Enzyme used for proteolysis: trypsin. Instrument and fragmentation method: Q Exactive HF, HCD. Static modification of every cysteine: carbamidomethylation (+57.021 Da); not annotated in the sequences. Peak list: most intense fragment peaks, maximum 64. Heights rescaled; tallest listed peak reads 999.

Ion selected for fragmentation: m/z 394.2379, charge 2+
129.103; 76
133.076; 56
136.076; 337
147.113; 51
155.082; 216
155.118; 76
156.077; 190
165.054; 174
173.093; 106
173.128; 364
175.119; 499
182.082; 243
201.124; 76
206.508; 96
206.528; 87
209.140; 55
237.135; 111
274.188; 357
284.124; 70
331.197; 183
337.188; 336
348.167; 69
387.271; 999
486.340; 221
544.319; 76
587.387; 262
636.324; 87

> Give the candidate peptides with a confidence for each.
EATVLVR [very high]

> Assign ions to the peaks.
a2 = 173.09; int. TV-28 = 173.13; y1 = 175.12; int. TV = 201.12; y2 = 274.19; b3-18 = 284.12; y3 = 387.27; y4 = 486.34; y5 = 587.39

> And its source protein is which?
Contactin-2 (CNTN2, Q02246), residues 599 to 605.

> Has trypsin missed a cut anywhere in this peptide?
None were missed.

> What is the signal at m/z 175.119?
m/z 175.119 = y1; the last residue (R), charge 1+.